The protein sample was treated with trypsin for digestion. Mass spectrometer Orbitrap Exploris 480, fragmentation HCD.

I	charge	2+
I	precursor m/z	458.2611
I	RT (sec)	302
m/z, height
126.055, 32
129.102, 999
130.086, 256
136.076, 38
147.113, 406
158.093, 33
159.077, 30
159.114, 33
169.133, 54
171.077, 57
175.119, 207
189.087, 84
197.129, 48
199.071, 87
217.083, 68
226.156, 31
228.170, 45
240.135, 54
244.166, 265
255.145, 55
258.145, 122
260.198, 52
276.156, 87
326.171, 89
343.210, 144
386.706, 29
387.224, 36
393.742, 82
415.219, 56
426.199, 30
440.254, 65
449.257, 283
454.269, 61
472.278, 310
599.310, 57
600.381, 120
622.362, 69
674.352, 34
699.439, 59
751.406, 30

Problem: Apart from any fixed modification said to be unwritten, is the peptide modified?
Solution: No, there is none to report.

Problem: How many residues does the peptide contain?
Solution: A total of 8 residues.

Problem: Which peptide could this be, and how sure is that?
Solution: ESVKPVEK
Confidence: very high, 99%

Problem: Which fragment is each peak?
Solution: 129.102 -> y1-18; 130.086 -> y1-17; 147.113 -> y1; 169.133 -> int(PV-28); 189.087 -> a2; 197.129 -> int(PV); 199.071 -> b2-18; 217.083 -> b2; 226.156 -> int(KP); 228.170 -> int(VK); 258.145 -> y2-18; 276.156 -> y2; 326.171 -> int(PVE); 393.742 -> y7^2+; 449.257 -> prec-18^2+; 454.269 -> y4-18; 472.278 -> y4; 600.381 -> y5; 622.362 -> b6-18; 699.439 -> y6; 751.406 -> b7-18